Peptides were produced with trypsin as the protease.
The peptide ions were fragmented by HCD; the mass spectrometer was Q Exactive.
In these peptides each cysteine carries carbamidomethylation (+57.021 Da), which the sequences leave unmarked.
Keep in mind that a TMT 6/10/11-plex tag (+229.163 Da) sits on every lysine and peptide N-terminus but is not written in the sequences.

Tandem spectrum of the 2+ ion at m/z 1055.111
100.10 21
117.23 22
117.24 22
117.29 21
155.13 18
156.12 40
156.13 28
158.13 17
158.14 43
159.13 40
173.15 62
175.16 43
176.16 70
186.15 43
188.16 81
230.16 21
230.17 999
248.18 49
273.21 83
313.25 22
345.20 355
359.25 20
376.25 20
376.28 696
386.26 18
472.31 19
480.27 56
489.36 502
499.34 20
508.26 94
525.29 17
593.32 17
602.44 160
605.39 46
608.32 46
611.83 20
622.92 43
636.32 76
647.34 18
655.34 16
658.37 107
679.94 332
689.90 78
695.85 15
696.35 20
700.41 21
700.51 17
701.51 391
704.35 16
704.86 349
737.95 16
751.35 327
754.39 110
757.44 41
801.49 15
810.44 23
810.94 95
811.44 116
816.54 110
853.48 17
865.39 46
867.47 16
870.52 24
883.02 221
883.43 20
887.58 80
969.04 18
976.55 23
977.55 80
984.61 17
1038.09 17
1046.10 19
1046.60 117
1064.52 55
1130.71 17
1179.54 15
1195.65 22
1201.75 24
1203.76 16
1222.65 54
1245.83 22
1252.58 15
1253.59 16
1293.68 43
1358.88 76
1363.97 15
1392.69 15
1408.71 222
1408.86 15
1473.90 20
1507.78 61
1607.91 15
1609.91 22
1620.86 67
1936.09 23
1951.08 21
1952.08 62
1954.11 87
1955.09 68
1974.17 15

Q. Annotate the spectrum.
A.
ion	m/z
y1	376.28
y2	489.36
y3	602.44
y4	701.51
y5	816.54
y6	887.58
y7 2+	622.92
y8	1358.88
y8 2+	679.94
y9	1473.90
y10 2+	801.49
y11 2+	883.02
b1	345.20
b2	508.26
b3	636.32
b4	751.35
b5	865.39
b6	1222.65
b6 2+	611.83
b7	1293.68
b7 2+	647.34
b8	1408.71
b8 2+	704.86
b9	1507.78
b9 2+	754.39
b10	1620.86
b10 2+	810.94
b11 2+	867.47
y1-NH3	359.25
b8-H2O 2+	695.85
b8-NH3 2+	696.35
a2	480.27
a3	608.32
precursor-H2O 2+	1046.10
precursor-NH3 2+	1046.60
NK internal	472.31
DNKA internal	658.37
whole tag	230.17
b10 2+ isotope	811.44

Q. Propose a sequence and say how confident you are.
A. DYQDNKADVILK
Estimated confidence: very high, 99%
Alternatives: none

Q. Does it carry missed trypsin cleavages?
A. 1; cleavage was missed after K6.

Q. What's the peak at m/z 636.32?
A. The peak at m/z 636.32 belongs to b3, i.e. the first 3 residues (DYQ), charge 1+.

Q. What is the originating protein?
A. Eukaryotic translation initiation factor 1A, X-chromosomal (Eif1ax, Q8BMJ3), residues 83 to 94; the same sequence is also encoded elsewhere (other genes: 12).